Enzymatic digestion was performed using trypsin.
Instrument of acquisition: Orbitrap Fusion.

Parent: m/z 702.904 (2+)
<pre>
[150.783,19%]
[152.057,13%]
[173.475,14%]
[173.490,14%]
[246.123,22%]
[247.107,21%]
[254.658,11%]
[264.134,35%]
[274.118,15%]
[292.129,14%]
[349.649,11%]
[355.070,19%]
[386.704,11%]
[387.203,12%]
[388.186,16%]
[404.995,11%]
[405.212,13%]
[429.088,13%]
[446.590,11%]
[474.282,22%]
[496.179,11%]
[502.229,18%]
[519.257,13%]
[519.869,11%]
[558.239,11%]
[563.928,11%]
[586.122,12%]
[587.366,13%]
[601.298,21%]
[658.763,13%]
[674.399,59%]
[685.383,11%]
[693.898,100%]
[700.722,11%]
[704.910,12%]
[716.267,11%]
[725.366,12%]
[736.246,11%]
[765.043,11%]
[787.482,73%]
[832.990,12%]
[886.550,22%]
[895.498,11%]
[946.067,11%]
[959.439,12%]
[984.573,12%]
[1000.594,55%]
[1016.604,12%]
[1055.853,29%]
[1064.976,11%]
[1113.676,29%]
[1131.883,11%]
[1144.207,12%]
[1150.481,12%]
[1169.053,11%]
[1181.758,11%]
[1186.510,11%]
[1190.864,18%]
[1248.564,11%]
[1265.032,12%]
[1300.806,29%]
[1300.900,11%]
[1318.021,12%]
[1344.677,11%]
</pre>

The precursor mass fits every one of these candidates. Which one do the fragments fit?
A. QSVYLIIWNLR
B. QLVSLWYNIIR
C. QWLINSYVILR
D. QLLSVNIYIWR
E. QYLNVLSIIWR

Answer E: QYLNVLSIIWR.

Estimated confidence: very high, 99%
Peak labels: 474.282 y3, 587.366 y4, 674.399 y5, 787.482 y6, 886.550 y7, 1000.594 y8, 1113.676 y9, 292.129 b2, 405.212 b3, 519.257 b4, 274.118 b2-H2O, 387.203 b3-H2O, 388.186 b3-NH3, 502.229 b4-NH3, 601.298 b5-NH3, 264.134 a2, 693.898 precursor-H2O²⁺